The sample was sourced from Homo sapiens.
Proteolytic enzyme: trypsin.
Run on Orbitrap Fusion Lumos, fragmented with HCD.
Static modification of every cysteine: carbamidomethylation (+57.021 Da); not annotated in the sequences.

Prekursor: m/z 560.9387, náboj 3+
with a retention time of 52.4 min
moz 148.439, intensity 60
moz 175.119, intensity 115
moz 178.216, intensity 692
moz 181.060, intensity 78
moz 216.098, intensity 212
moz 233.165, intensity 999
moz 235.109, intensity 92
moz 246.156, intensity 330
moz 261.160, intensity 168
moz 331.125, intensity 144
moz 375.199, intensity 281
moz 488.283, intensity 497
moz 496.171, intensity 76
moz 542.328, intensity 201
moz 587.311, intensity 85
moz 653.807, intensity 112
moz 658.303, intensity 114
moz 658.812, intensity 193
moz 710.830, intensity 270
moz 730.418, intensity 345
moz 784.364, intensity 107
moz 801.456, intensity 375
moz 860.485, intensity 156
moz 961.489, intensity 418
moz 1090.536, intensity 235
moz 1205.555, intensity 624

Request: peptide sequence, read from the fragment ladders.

The precursor at m/z 560.9387 with charge 3+ has a neutral mass of 1679.794 Da.

y series, reading in from the C-terminus, initial value water plus a proton (19.018):
y1 175.119: +156.101 = R
y2 246.156: +71.037 = A
y3 375.199: +129.043 = E
y4 488.283: +113.084 = L/I
y(n) 730.418: +242.135 = a gap (could be E + L/I, or K + N, in either order)
y(n) 801.456: +71.038 = A
y(n) 961.489: +160.033 = C(+57.02)
y(n) 1090.536: +129.047 = E
y(n) 1205.555: +115.019 = D
MH+ - last y ion: 475.25 = a gap, left open

Result: {475.25}DECA{242.135}LEAR, incomplete where a mass is shown. L stands for leucine or isoleucine, which have the same mass.

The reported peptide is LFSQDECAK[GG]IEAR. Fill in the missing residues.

The gap of 475.25 is LFSQ, calculated 475.243.
The gap of 242.135 is K[GG], calculated 242.138.
Whole peptide: calculated 1679.794 Da, measured 1679.794.

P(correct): 0.99
Assigned peaks: 175.119 is y1; 246.156 is y2; 375.199 is y3; 488.283 is y4; 730.418 is y5; 801.456 is y6; 961.489 is y7; 1090.536 is y8; 1205.555 is y9; 710.830 is y11^2; 784.364 is y12^2; 261.160 is b2; 653.807 is b10^2; 658.303 is y10-H2O^2; 233.165 is a2; 216.098 is int. SQ; 235.109 is int. FS; 331.125 is int. SQD